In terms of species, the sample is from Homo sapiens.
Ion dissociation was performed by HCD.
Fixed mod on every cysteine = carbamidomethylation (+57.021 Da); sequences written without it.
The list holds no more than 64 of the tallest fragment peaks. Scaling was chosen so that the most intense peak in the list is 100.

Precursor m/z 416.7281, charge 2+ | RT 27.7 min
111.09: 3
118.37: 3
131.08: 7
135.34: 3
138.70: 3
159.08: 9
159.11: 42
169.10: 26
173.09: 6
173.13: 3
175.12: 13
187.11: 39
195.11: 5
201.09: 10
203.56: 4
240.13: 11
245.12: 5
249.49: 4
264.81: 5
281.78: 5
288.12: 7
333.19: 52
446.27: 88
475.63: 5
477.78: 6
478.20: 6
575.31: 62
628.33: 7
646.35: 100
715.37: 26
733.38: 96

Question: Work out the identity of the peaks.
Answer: 646.35 (y6) | 733.38 (y7) | 446.27 (y4) | 575.31 (y5) | 333.19 (y3) | 159.11 (a2) | 187.11 (b2) | 715.37 (y7-H2O) | 169.10 (b2-H2O) | 175.12 (y1) | 240.13 (b3-H2O) | 201.09 (internal AE) | 159.08 (internal SA) | 628.33 (y6-H2O) | 288.12 (internal SAE) | 131.08 (internal SA-CO) | 173.09 (internal AE-CO) | 245.12 (y2-NH3)

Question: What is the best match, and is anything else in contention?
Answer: VSAEIASR (99%)

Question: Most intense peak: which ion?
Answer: The ion at m/z 646.35 is y6, corresponding to the last 6 residues (AEIASR), charge 1+.

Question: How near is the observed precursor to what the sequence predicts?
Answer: The theoretical value, m/z 416.7298, yields a relative error of -4.1 ppm.

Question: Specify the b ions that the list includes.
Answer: b2.